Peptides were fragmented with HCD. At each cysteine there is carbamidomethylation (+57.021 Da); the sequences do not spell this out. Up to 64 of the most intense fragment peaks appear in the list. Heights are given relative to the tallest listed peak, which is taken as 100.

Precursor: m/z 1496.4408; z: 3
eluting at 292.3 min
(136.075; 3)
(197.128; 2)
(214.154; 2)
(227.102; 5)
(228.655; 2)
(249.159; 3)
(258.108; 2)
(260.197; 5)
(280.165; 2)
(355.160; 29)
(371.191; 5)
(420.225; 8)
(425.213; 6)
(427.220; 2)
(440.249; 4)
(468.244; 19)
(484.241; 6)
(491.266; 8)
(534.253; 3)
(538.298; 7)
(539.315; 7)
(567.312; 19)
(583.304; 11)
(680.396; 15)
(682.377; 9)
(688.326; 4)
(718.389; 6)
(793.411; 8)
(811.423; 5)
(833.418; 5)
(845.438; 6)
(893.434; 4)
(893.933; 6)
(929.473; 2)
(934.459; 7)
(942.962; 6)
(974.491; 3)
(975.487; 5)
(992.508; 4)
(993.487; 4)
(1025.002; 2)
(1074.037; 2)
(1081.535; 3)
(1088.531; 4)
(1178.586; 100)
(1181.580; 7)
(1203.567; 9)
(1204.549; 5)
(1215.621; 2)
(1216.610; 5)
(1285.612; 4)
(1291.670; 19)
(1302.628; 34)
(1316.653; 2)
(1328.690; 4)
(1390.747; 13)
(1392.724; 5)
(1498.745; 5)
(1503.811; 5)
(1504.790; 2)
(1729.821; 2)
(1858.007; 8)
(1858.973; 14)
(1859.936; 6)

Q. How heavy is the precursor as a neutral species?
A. The expression (m/z − 1.00728) × 3 evaluates to 4486.301 Da.

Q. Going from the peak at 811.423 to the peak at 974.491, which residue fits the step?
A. Peak-to-peak difference 163.068; matches tyrosine (Y), residue mass 163.063.

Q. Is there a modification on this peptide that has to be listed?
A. None to report.

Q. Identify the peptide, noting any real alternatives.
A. STVHISSVYNDVPVTEGVVYIEQLPEQIVIPFTDQVACLK
How sure: 0.99

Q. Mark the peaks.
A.
136.08: Imm-Y
197.13: VP internal
227.10: PE internal
258.11: EQ internal
260.20: y2
355.16: PEQ internal
371.19: IEQ internal
420.23: y3
425.21: b4
427.22: PVTE internal
468.24: EQLP internal
484.24: PVTEG internal
491.27: y4
534.25: YIEQ internal
538.30: b5
567.31: PEQIV internal
583.30: PVTEGV internal
680.40: PEQIVI internal
688.33: PFTDQV internal
718.39: y6
793.41: b8-H2O
811.42: b8
833.42: y7
893.43: b17^2+
893.93: b17^2+ 13C
934.46: y8
942.96: b18^2+
974.49: b9
992.51: b19^2+
1074.04: b20^2+
1081.54: y9
1088.53: b10
1178.59: y10
1203.57: b11
1285.61: b12-NH3
1291.67: y11
1302.63: b12
1390.75: y12
1498.75: b14
1503.81: y13
1858.01: y16

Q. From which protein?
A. Calcium-binding tyrosine phosphorylation-regulated protein (CABYR, O75952), residues 289 to 328.

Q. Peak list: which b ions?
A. b4, b5, b8, b9, b10, b11, b12, b14, b17, b18, b19 and b20.

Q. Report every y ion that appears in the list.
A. y2, y3, y4, y6, y7, y8, y9, y10, y11, y12, y13 and y16.

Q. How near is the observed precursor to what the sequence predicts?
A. theoretical_mz=1496.4400; error=+0.5 ppm.